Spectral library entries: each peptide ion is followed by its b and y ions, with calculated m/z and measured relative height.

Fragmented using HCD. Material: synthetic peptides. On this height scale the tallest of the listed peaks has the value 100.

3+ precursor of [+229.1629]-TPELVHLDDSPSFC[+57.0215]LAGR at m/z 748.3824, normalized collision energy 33
175.1190 : 5 [y1]
232.1404 : 3 [y2]
303.1775 : 4 [y3]
331.2179 : 14 [b1]
416.2616 : 2 [y4]
453.7660 : 73 [b6^2]
510.3080 : 15 [b7^2]
557.3132 : 23 [b3]
567.8215 : 24 [b8^2]
576.2922 : 5 [y5]
625.3349 : 32 [b9^2]
668.8510 : 19 [b10^2]
670.3973 : 50 [b4]
723.3607 : 4 [y6]
737.8408 : 21 [y13^2]
760.8933 : 3 [b12^2]
769.4657 : 100 [b5]
810.3927 : 6 [y7]
834.4276 : 1 [b13^2]
906.5247 : 4 [b6]
907.4454 : 35 [y8]
908.4384 : 15 [y16^2]
914.4429 : 2 [b14^2]
956.9647 : 4 [y17^2]
994.4775 : 24 [y9]
1109.5044 : 13 [y10]
1224.5314 : 28 [y11]
1337.6155 : 20 [y12]
1474.6743 : 3 [y13]

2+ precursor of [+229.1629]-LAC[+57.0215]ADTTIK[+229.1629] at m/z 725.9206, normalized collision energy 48
343.2543 : 100 [b1]
376.2757 : 74 [y1]
414.2914 : 52 [b2]
489.3598 : 24 [y2]
574.3220 : 35 [b3]
590.4075 : 13 [y3]
645.3591 : 12 [b4]
691.4551 : 15 [y4]
760.3861 : 51 [b5]
861.4338 : 12 [b6]
877.5192 : 5 [y6]
962.4814 : 6 [b7]

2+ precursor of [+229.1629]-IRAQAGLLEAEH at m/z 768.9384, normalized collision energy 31
156.0768 : 100 [y1]
285.1194 : 15 [y2]
343.2543 : 2 [b1]
356.1565 : 18 [y3]
413.7585 : 1 [b6^2]
470.3005 : 7 [b7^2]
485.1991 : 8 [y4]
499.3554 : 3 [b2]
526.8425 : 10 [b8^2]
570.3925 : 1 [b3]
591.3638 : 47 [b9^2]
598.2831 : 5 [y5]
626.8824 : 34 [b10^2]
691.4037 : 64 [b11^2]
698.4510 : 3 [b4]
826.5096 : 3 [b6]
939.5937 : 8 [b7]
1052.6777 : 7 [b8]
1181.7203 : 23 [b9]
1194.6226 : 1 [y11]
1252.7574 : 13 [b10]
1381.8000 : 44 [b11]